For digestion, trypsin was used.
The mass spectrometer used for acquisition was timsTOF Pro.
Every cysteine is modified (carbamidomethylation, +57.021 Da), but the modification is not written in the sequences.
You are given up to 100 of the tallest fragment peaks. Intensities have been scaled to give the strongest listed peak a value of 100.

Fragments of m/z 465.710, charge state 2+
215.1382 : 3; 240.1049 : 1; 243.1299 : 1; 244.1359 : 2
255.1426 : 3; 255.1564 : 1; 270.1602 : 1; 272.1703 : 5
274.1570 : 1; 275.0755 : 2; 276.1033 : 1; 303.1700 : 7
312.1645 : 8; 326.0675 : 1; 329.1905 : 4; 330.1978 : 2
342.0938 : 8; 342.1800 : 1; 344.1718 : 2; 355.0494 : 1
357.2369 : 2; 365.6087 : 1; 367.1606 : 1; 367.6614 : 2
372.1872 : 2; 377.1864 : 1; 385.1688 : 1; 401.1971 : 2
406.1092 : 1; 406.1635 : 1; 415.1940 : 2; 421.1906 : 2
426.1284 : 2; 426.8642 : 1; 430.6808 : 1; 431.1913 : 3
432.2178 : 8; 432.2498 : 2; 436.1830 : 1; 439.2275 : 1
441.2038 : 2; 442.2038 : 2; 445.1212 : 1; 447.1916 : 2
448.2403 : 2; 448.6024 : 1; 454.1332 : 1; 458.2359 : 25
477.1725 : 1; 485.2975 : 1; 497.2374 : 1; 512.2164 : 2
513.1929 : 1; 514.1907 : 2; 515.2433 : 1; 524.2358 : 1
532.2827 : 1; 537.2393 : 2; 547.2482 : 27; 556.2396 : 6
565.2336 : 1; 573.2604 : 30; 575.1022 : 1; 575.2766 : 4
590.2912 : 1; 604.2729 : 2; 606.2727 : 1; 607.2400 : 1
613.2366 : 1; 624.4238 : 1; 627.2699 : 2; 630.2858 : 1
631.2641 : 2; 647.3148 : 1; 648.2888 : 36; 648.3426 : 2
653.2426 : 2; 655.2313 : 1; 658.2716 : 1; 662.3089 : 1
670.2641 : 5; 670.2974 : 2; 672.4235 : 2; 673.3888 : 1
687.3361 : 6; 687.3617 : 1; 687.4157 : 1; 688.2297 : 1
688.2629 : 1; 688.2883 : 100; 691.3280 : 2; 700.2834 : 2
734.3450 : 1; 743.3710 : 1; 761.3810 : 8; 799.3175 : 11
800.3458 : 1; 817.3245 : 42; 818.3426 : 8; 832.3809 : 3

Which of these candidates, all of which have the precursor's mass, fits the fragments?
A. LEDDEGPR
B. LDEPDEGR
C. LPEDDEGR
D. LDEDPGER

Answer: A, LEDDEGPR.

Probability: 99%
Peak annotations:
  688.2883 y6
  817.3245 y7
  573.2604 y5
  458.2359 y4
  799.3175 y7-H2O
  312.1645 y3-NH3
  556.2396 y5-NH3
  272.1703 y2
  670.2641 y6-H2O
  329.1905 y3
  215.1382 a2
  255.1426 y2-NH3
  441.2038 y4-NH3
  243.1299 b2